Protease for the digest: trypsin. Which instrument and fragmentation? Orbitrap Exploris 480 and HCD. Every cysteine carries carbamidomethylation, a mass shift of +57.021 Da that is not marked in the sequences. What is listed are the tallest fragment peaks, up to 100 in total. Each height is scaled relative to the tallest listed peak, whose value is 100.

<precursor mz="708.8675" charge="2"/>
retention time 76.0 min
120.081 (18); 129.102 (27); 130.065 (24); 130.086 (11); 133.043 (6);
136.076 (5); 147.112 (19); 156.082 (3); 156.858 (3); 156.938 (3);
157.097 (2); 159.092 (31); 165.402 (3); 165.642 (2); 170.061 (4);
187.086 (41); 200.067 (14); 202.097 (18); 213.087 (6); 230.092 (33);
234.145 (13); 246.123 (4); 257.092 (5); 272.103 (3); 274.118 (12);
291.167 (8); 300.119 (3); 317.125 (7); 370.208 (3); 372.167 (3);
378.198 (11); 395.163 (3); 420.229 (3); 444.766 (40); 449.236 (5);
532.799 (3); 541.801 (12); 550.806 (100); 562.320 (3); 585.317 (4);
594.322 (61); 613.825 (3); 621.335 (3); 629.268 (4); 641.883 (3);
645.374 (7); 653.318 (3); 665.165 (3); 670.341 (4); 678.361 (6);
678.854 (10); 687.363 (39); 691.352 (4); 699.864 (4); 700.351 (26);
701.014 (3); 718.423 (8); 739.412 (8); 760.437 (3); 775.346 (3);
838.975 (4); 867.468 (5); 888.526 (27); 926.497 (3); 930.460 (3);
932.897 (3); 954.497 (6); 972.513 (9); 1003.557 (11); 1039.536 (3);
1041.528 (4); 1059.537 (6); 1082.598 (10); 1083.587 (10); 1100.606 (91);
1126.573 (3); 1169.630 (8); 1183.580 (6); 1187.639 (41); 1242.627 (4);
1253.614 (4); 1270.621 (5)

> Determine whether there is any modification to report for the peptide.
Yes. The peptide carries the following: carbamylation on the N-terminus.

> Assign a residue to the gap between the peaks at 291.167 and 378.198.
The residue matching the gap of 87.031 is serine (S), residue mass 87.032.

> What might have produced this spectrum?
  [Carbamyl]-WSPDGLRLASGSK	probable

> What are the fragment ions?
| m/z | ion |
|---|---|
| 129.10 | y1-18 |
| 130.09 | y1-17 |
| 147.11 | y1 |
| 159.09 | W immonium |
| 202.10 | a1 |
| 213.09 | int PD |
| 230.09 | b1 |
| 234.15 | y2 |
| 291.17 | y3 |
| 300.12 | int SPD |
| 317.13 | b2 |
| 378.20 | y4 |
| 444.77 | y9^2 |
| 449.24 | y5 |
| 541.80 | y11-18^2 |
| 550.81 | y11^2 |
| 562.32 | y6 |
| 585.32 | y12-18^2 |
| 594.32 | y12^2 |
| 699.86 | prec-18^2 |
| 700.35 | prec-17^2 |
| 718.42 | y7 |
| 888.53 | y9 |
| 1003.56 | y10 |
| 1039.54 | b9 |
| 1082.60 | y11-18 |
| 1083.59 | y11-17 |
| 1100.61 | y11 |
| 1126.57 | b10 |
| 1169.63 | y12-18 |
| 1183.58 | b11 |
| 1187.64 | y12 |
| 1242.63 | a12 |
| 1270.62 | b12 |

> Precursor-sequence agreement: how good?
The theoretical m/z is 708.8651, which gives an error of +3.3 ppm.

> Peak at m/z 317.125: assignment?
The peak at m/z 317.125 is b2: the first 2 residues (WS), charge 1+.